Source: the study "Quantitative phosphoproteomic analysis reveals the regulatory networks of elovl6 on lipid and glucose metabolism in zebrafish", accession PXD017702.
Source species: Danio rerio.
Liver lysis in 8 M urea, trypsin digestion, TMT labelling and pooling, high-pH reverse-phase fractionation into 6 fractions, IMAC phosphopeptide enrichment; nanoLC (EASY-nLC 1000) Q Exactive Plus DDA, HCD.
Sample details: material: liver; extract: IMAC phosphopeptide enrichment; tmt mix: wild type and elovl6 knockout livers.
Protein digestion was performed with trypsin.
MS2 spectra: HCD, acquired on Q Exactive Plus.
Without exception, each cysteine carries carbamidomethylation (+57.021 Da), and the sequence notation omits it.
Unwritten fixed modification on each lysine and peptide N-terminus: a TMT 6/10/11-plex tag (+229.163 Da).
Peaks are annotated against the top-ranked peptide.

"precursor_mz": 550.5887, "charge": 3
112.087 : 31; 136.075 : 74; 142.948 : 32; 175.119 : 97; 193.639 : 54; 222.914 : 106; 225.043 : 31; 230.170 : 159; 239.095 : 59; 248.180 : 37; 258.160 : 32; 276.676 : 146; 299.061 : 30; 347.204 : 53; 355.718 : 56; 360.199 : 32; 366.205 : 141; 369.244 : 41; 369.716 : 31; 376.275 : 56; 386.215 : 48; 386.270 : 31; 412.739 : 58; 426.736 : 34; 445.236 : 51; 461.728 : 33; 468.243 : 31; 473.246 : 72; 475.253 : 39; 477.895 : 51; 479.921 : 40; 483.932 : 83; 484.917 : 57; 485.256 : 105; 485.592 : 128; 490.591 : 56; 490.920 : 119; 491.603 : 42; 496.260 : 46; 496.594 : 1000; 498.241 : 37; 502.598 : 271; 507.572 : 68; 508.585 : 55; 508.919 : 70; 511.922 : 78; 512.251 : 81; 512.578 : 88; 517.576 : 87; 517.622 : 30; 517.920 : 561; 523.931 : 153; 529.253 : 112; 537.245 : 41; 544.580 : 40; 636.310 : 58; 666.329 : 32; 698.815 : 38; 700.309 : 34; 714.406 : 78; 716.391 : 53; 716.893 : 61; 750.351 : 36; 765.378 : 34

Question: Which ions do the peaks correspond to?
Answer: imm. R-NH3 (112.087) | imm. Y (136.075) | y1 (175.119) | b1++ (193.639) | intact tag (230.170) | b3-H3PO4++ (276.676) | b4-H3PO4++ (369.716) | y3-CH4SO (386.215) | b1 (386.270) | b5-H3PO4++ (426.736) | y4-CH4SO (473.246) | p-CH4SO+++ (529.253) | y4 (537.245) | p-H2O+++ (544.580) | y5-CH4SO (636.310) | y5 (700.309) | y6-CH4SO (750.351)

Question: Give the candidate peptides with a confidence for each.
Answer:
- RPS(+79.97)WNYSM(+15.99)QR (very strong)

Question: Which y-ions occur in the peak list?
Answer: y1, y4 and y5.